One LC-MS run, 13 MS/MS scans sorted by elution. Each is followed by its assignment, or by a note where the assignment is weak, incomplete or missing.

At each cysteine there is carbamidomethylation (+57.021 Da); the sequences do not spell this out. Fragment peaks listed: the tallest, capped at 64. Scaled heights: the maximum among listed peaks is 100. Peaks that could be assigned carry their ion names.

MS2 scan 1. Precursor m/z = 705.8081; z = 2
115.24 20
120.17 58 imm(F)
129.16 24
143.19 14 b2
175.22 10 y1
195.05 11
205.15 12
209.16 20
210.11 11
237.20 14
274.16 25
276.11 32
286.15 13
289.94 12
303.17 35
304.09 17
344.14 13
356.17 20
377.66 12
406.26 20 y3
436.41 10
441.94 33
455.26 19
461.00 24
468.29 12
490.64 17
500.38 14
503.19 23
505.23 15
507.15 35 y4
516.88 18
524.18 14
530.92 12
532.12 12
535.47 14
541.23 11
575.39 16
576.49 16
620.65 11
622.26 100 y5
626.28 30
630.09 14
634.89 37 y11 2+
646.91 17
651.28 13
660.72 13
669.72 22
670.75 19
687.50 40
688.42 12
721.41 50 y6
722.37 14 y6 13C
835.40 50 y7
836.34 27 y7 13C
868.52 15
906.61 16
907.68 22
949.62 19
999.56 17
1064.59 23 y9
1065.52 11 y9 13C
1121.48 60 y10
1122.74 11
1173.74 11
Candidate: AAFGN(+0.98)NNVDTCAR (confidence 65%); alternatively AAFGNN(+0.98)NVDTCAR (confidence 20%); alternatively AAFGNNN(+0.98)VDTCAR (confidence 15%)

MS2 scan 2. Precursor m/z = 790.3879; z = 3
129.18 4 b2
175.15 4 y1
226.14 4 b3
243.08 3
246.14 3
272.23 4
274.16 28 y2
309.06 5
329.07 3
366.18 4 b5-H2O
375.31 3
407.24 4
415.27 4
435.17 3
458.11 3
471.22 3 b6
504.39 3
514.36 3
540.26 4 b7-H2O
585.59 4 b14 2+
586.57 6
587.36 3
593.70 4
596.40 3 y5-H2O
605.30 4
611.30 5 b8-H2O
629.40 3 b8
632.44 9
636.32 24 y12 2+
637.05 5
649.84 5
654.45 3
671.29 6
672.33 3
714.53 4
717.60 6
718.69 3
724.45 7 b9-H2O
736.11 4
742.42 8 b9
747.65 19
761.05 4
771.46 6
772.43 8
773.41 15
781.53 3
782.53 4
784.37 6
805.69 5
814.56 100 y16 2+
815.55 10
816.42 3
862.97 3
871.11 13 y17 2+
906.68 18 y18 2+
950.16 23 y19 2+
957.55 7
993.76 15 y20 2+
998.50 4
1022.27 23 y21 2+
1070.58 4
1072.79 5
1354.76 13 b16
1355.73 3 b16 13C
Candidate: AGPTGSSALPGSN(+0.98)AQGSSARPQDVR (confidence 80%); alternatively AGPTGSSALPGSNAQ(+0.98)GSSARPQDVR (confidence 5%); alternatively AGPTGSSALPGSNAQGSSARPQ(+0.98)DVR (confidence 5%)

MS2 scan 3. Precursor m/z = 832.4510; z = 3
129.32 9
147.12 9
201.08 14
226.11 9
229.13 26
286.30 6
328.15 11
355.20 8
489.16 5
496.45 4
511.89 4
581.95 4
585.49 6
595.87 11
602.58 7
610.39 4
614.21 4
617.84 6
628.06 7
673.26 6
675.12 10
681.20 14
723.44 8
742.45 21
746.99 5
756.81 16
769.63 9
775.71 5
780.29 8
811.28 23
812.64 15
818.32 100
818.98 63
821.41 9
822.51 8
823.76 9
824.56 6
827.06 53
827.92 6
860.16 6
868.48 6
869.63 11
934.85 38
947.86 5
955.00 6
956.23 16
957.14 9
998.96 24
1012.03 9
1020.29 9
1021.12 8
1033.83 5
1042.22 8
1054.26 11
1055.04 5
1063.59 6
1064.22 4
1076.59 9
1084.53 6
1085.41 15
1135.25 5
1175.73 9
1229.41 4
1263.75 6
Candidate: none found

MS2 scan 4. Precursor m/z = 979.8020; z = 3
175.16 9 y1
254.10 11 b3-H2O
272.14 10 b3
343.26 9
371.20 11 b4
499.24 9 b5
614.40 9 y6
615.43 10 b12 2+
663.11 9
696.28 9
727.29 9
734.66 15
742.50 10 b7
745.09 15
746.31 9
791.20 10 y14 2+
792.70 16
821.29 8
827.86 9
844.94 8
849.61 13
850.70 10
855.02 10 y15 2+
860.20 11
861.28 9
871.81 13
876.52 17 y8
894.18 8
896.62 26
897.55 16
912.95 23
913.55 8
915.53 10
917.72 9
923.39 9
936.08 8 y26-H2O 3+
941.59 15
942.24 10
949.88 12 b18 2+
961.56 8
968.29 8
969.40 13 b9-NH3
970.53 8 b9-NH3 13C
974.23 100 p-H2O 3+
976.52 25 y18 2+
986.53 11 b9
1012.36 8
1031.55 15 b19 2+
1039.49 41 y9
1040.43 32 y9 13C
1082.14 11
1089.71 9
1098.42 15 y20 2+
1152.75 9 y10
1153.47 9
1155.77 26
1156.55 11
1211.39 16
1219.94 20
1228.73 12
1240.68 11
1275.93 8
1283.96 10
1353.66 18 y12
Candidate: ISAVQKDEN(+0.98)GADKQVNSIYMMSHSGAR (confidence 95%)

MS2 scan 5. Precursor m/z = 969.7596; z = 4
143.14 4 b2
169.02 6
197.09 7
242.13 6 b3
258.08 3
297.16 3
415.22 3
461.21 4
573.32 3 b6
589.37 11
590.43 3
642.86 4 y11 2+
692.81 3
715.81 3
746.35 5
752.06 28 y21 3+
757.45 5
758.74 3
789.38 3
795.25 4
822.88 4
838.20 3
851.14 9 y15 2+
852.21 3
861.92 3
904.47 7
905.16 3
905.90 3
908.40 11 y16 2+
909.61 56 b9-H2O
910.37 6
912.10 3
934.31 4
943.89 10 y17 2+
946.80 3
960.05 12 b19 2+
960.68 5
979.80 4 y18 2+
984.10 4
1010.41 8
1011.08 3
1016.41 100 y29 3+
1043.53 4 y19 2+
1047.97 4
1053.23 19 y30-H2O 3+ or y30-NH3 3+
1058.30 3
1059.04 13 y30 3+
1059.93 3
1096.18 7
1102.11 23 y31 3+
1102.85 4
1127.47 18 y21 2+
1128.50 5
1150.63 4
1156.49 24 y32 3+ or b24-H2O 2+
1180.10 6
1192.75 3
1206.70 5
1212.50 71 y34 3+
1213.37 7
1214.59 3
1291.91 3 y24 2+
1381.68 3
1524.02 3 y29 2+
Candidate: AAVPAYEQPAPAQAQEPAQAAN(+0.98)GPYVPPRPQLARPPR (confidence 70%); alternatively AAVPAYEQPAPAQAQEPAQAANGPYVPPRPQLARPPR isolated at M+1 (confidence 5%)

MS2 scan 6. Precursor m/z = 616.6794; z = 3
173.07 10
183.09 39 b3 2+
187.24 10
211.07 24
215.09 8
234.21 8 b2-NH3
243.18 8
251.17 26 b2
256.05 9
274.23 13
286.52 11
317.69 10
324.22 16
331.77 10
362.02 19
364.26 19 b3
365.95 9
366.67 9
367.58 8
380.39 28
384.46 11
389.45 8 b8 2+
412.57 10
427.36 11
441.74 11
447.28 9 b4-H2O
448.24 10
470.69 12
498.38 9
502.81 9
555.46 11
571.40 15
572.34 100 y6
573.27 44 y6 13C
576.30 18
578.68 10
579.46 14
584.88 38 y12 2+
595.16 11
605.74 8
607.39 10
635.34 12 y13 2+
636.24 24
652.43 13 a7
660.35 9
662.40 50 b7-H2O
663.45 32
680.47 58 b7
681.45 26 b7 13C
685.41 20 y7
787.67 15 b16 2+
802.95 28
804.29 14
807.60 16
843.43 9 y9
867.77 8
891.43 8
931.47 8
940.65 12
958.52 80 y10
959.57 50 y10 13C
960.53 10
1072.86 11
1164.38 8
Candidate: IHITGGTPLN(+0.98)GTIPISGAK (confidence 95%)

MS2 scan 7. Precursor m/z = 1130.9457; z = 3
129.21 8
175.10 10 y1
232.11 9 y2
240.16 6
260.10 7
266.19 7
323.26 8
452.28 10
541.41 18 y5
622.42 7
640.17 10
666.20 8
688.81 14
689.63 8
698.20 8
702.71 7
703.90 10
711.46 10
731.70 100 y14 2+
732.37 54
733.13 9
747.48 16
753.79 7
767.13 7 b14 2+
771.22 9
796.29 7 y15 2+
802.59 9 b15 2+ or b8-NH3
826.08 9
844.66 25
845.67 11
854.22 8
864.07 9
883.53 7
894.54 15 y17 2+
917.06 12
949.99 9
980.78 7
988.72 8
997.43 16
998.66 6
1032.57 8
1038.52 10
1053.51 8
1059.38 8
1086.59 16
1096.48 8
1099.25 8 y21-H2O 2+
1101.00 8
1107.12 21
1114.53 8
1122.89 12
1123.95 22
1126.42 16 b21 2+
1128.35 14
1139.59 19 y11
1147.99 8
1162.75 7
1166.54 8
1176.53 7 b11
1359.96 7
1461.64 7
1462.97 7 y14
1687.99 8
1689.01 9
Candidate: KVPIPNAVEEVVEQAVPEPPQ(+0.98)PVTEATPIVGR (confidence 70%); alternatively KVPIPNAVEEVVEQAVPEPPQPVTEATPIVGR isolated at M+1 (confidence 5%); alternatively KVPIPNAVEEVVEQ(+0.98)AVPEPPQPVTEATPIVGR (confidence 5%)

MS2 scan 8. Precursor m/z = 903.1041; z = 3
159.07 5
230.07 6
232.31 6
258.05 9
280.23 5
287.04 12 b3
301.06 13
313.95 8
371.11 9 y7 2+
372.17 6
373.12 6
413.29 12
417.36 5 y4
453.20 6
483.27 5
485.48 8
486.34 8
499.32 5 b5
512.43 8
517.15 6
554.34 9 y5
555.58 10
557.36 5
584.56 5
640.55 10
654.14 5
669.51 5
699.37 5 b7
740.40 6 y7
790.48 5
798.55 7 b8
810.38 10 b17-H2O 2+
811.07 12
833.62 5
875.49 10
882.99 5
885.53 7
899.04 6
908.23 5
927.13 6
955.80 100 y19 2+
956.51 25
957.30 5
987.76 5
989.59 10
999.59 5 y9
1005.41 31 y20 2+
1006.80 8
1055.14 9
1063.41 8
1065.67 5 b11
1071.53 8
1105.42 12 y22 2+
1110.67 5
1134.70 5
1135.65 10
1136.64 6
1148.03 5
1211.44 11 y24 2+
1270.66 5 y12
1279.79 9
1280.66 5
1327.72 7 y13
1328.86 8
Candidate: N(+0.98)GNPDTVVPGLMALGEAACVSVHGANR (confidence 75%); alternatively NGN(+0.98)PDTVVPGLMALGEAACVSVHGANR (confidence 10%)

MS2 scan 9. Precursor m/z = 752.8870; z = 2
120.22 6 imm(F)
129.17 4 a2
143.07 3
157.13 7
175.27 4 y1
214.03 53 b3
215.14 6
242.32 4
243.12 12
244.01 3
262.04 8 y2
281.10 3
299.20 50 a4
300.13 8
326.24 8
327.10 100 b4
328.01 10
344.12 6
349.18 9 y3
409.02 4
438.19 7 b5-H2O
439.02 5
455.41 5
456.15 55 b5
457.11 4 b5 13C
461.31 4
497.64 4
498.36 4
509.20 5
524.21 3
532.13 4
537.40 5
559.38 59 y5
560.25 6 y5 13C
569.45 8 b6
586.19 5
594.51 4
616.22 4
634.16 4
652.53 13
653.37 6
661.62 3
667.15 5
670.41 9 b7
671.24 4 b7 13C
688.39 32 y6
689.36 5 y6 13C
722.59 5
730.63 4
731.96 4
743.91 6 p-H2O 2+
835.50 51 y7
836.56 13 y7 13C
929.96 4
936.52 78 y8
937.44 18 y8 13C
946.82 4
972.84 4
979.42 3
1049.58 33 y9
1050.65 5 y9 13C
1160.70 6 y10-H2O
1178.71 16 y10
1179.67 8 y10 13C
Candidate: (+27.99)-AGGIEITFEPLSSR (confidence 85%)

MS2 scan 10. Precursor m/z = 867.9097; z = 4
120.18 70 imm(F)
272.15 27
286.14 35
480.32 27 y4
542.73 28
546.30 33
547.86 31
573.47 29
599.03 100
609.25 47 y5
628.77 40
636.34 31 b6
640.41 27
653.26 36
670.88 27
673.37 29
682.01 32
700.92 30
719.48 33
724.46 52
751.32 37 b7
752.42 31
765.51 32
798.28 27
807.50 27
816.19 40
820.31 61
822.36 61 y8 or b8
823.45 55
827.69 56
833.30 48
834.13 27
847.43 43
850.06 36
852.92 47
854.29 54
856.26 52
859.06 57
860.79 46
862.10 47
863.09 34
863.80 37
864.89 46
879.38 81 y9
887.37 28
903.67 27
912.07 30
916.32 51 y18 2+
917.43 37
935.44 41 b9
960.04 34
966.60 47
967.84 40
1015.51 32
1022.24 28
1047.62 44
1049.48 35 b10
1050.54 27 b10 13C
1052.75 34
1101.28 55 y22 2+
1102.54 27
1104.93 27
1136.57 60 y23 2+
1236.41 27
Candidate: FCASGLDAINFAAAQVMAGQHDLTVGGGVESMSR isolated at M+1 (confidence 90%)

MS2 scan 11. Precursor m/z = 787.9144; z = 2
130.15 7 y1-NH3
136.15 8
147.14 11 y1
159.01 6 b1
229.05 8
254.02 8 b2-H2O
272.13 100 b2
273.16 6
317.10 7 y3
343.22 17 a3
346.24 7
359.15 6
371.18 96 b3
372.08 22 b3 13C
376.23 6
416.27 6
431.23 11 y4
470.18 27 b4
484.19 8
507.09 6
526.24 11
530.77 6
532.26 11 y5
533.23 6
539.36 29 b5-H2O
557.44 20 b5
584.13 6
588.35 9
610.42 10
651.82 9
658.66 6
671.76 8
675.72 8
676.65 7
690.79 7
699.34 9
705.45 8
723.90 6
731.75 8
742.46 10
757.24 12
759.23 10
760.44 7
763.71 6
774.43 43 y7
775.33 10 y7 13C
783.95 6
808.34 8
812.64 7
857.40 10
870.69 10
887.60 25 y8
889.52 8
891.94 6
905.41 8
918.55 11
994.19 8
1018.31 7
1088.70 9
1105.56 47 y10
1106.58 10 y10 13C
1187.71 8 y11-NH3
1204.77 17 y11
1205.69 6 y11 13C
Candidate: (+43.01)-DLVVSMLNQTNGLK (confidence 85%)

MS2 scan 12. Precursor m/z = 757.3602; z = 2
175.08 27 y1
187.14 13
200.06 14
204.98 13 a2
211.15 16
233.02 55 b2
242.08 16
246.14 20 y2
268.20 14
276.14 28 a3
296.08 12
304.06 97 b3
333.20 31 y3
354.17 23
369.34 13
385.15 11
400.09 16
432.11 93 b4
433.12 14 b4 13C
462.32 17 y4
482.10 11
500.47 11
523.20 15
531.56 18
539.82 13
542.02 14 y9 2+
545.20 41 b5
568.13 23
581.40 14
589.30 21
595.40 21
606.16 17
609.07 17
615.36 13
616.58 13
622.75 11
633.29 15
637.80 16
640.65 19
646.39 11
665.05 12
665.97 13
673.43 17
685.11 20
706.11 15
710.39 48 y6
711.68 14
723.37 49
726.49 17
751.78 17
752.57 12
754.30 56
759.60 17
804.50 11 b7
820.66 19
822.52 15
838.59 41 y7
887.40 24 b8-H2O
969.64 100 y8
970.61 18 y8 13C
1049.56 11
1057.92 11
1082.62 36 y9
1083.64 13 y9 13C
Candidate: (+27.99)-GFAQLMQTFESAR (confidence 90%)

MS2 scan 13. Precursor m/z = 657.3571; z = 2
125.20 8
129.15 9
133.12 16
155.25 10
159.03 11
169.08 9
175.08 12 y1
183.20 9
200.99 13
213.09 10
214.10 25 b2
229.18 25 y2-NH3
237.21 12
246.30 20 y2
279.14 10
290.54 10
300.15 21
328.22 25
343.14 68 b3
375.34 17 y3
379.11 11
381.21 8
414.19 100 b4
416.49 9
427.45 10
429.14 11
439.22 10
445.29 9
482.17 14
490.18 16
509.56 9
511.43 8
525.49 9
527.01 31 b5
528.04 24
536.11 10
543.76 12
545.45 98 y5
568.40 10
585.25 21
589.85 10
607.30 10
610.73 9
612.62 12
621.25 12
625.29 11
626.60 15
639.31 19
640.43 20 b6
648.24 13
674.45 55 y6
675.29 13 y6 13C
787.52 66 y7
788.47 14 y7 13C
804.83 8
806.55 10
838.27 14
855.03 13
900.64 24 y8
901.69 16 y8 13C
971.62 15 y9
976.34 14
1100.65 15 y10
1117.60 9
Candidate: (+43.01)-AVEALIEGIEAR (confidence 90%)

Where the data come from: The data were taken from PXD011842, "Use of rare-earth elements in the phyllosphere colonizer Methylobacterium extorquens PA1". The sample comes from Methylorubrum extorquens PA1. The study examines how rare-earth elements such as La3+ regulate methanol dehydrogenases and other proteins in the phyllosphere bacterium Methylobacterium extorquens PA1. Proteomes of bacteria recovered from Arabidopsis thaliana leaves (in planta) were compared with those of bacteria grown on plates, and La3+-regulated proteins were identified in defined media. Sample conditions: strain: PA1; material: bacterial cells. Enzyme used for proteolysis: trypsin. Precursors were fragmented using HCD; instrument: Orbitrap Fusion. Expect fragment mass errors of up to 0.5 m/z.